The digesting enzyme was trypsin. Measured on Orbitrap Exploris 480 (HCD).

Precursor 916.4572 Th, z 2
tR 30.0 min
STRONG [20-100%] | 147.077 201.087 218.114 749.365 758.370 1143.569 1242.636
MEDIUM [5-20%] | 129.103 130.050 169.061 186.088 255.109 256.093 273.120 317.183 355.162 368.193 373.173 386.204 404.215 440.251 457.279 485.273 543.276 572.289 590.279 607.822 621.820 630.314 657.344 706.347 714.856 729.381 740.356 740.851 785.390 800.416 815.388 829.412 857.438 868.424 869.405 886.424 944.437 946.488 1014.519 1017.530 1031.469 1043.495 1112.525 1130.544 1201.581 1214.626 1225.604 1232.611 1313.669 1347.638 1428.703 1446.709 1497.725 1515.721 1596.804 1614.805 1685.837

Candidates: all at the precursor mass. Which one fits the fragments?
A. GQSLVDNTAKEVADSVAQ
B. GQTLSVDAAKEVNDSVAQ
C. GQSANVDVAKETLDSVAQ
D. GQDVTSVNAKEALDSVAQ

Which one? A, GQSLVDNTAKEVADSVAQ. The counts of b and y ions that match are 29 for A, 13 for B, 14 for C and 13 for D.

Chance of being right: 99%
Fragment ions: 130.050: y(1)-NH3; 147.077: y(1); 169.061: b(2)-NH3; 186.088: b(2); 201.087: y(2)-NH3; 218.114: y(2); 255.109: b(3)-H2O; 256.093: b(3)-NH3; 273.120: b(3); 317.183: y(3); 368.193: b(4)-H2O; 373.173: int(VADS); 386.204: b(4); 404.215: y(4); 457.279: a(5); 485.273: b(5); 572.289: b(11) 2+; 590.279: y(6); 621.820: b(12) 2+; 657.344: b(13) 2+; 706.347: b(14)-NH3 2+; 714.856: b(14) 2+; 749.365: b(15)-H2O 2+; 758.370: b(15) 2+; 815.388: b(8); 868.424: b(9)-H2O; 869.405: b(9)-NH3; 886.424: b(9); 946.488: y(9); 1014.519: b(10); 1017.530: y(10); 1143.569: b(11); 1225.604: b(12)-NH3; 1232.611: y(12); 1242.636: b(12); 1313.669: b(13); 1347.638: y(13); 1428.703: b(14); 1446.709: y(14); 1497.725: b(15)-H2O; 1515.721: b(15); 1596.804: b(16)-H2O; 1614.805: b(16); 1685.837: b(17)